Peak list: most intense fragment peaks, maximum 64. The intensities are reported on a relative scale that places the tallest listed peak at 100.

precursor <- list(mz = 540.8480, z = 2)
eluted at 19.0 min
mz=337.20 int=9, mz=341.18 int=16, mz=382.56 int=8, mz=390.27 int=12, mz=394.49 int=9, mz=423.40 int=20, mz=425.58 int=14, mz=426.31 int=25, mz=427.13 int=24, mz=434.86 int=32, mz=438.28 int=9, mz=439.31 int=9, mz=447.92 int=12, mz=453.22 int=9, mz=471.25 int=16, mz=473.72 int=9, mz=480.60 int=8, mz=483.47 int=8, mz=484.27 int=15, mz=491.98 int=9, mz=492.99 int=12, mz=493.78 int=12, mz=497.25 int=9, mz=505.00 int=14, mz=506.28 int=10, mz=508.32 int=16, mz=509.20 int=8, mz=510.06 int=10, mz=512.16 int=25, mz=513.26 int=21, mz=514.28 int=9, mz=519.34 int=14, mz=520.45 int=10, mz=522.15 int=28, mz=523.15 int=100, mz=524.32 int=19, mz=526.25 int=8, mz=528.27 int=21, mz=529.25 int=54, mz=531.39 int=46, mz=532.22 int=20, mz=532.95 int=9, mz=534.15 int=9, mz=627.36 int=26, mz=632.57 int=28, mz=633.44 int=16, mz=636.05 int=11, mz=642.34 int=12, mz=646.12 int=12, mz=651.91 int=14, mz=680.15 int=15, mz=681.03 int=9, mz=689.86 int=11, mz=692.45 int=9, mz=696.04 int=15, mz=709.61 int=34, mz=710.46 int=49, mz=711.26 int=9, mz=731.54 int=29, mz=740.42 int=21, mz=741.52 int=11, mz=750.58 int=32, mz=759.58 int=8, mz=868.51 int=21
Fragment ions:
528.27	y4
627.36	y5
740.42	y6
868.51	y7
434.86	y7++
341.18	b3
692.45	b6-NH3
531.39	precursor-H2O++
741.52	y6 isotope
Best match: LVQIVRPQK (very high, 99%)
Modified residues: none | Species: Chlamydomonas reinhardtii | Stretches of unproven order: L1-V2, R6-K9

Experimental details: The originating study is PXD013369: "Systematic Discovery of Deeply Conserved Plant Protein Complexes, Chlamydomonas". Sample origin: Chlamydomonas reinhardtii. Conditions of this sample: run type: fraction series; material: whole cells; fraction: 50. The enzyme used for digestion was trypsin. Fragmentation used: CID. Low-resolution MS/MS; allow 0.5 m/z on fragment masses.